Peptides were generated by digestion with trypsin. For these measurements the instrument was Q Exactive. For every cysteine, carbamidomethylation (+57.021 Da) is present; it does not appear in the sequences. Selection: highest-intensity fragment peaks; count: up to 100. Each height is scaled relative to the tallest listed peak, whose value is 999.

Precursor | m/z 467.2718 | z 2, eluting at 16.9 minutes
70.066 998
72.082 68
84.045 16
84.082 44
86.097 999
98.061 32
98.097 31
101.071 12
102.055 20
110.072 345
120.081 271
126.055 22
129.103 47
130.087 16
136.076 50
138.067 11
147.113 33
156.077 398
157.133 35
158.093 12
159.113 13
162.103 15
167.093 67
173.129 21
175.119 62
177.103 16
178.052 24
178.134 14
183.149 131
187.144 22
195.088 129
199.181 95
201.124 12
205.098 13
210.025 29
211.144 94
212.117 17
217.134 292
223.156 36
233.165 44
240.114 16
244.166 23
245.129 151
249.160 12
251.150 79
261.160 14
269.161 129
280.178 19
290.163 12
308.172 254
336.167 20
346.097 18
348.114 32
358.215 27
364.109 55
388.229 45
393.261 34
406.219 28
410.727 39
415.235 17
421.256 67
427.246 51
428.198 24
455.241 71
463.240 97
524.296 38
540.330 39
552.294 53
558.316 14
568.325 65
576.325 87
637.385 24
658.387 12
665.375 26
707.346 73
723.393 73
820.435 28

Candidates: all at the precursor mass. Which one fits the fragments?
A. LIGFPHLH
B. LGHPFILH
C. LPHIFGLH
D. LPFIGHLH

LPFIGHLH (D).

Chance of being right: 99%
Fragment ions:
156.08  y1
269.16  y2
406.22  y3
463.24  y4
576.33  y5
723.39  y6
410.73  y7 2+
211.14  b2
358.22  b3
665.38  b6
138.07  y1-H2O
251.15  y2-H2O
183.15  a2
637.39  a6
167.09  internal GH-CO
195.09  internal GH
217.13  internal PF-CO
233.17  internal FI-CO
245.13  internal PF
261.16  internal FI
308.17  internal IGH
415.24  internal PFIG
421.26  internal IGHL
455.24  internal FIGH
552.29  internal PFIGH
70.07  Imm-P
86.10  Imm-L/I
110.07  Imm-H
120.08  Imm-F